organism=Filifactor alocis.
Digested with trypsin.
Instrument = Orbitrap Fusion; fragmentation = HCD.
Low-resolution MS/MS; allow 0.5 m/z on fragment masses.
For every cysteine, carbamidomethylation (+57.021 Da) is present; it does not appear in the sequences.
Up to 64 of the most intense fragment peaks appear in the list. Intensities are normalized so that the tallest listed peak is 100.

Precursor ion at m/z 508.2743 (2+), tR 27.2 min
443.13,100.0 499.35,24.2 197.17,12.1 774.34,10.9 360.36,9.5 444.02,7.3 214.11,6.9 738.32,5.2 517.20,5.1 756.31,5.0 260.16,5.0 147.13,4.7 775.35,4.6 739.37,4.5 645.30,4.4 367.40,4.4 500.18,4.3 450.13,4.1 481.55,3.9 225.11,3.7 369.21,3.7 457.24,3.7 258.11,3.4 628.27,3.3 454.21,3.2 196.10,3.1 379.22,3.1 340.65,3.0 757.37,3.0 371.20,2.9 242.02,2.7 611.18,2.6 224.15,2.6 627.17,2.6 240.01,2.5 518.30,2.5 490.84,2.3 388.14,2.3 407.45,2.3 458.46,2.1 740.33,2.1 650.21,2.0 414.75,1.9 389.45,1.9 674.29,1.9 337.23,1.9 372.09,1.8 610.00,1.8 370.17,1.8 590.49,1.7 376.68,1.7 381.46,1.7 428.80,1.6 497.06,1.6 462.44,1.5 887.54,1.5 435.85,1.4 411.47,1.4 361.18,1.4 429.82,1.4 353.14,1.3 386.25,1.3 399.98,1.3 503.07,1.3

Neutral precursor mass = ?
The neutral mass is 1014.534 Da, from (m/z − 1.00728) × 2.

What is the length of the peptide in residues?
8 amino acid residues.

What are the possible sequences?
QIEQEQLK
Posterior probability: 99%

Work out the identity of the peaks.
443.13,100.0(?) 499.35,24.2(?) 197.17,12.1(?) 774.34,10.9(y6) 360.36,9.5(?) 444.02,7.3(?) 214.11,6.9(a2) 738.32,5.2(b6-H2O) 517.20,5.1(y4) 756.31,5.0(?) 260.16,5.0(y2) 147.13,4.7(y1) 775.35,4.6(y6 13C) 739.37,4.5(?) 645.30,4.4(y5) 367.40,4.4(?) 500.18,4.3(?) 450.13,4.1(?) 481.55,3.9(?) 225.11,3.7(b2-NH3) 369.21,3.7(?) 457.24,3.7(?) 258.11,3.4(?) 628.27,3.3(?) 454.21,3.2(?) 196.10,3.1(?) 379.22,3.1(?) 340.65,3.0(?) 757.37,3.0(?) 371.20,2.9(?) 242.02,2.7(b2) 611.18,2.6(b5-NH3) 224.15,2.6(b2-H2O) 627.17,2.6(?) 240.01,2.5(?) 518.30,2.5(?) 490.84,2.3(?) 388.14,2.3(y3) 407.45,2.3(?) 458.46,2.1(?) 740.33,2.1(?) 650.21,2.0(?) 414.75,1.9(?) 389.45,1.9(?) 674.29,1.9(?) 337.23,1.9(?) 372.09,1.8(?) 610.00,1.8(?) 370.17,1.8(?) 590.49,1.7(?) 376.68,1.7(?) 381.46,1.7(?) 428.80,1.6(?) 497.06,1.6(?) 462.44,1.5(?) 887.54,1.5(?) 435.85,1.4(?) 411.47,1.4(?) 361.18,1.4(?) 429.82,1.4(?) 353.14,1.3(?) 386.25,1.3(?) 399.98,1.3(?) 503.07,1.3(?)

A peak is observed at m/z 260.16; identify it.
The annotation at m/z 260.16 is y2, which stands for the last 2 residues (LK), charge 1+.

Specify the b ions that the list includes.
b2.